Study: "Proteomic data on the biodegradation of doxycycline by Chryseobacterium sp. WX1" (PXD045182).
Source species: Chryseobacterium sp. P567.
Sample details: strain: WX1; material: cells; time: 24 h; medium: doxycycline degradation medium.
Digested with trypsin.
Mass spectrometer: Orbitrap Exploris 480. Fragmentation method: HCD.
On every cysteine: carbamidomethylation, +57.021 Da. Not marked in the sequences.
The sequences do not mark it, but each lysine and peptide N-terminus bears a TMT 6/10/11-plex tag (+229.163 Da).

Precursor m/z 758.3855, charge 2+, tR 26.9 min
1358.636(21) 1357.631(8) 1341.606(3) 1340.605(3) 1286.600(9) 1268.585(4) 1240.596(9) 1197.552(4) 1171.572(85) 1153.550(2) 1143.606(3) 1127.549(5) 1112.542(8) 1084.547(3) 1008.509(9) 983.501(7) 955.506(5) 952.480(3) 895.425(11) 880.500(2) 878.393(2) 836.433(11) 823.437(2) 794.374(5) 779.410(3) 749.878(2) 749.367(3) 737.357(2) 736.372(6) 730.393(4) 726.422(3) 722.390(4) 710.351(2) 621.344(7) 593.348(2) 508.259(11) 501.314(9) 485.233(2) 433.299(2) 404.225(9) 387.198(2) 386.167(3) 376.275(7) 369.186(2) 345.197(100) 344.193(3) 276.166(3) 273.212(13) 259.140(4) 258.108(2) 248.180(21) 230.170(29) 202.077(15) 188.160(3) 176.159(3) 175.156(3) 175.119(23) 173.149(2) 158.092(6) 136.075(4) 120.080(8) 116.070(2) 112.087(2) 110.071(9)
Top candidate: N[Deamidated]YITGGFEQTR (prob. 99%)
Modifications: deamidation on N1 | Chemical formula: C64[13C]4H103N16[15N]O22 | Mass error: -0.2 ppm | Matched intensity: 67% | Precursor neutral mass: 1514.756 Da | Residues the ladder does not order: none
What each peak is: 175.119 (y1), 276.166 (y2), 404.225 (y3), 737.357 (y6), 794.374 (y7), 895.425 (y8), 1008.509 (y9), 1171.572 (y10), 345.197 (b1), 508.259 (b2), 621.344 (b3), 722.390 (b4), 779.410 (b5), 836.433 (b6), 983.501 (b7), 1112.542 (b8), 1240.596 (b9), 158.092 (y1-NH3), 259.140 (y2-NH3), 387.198 (y3-NH3), 878.393 (y8-NH3), 593.348 (a3), 955.506 (a7), 1084.547 (a8), 749.878 (p-NH3^2+), 258.108 (EQ internal), 112.087 (immonium R-NH3), 120.080 (immonium F), 136.075 (immonium Y), 230.170 (tag ion)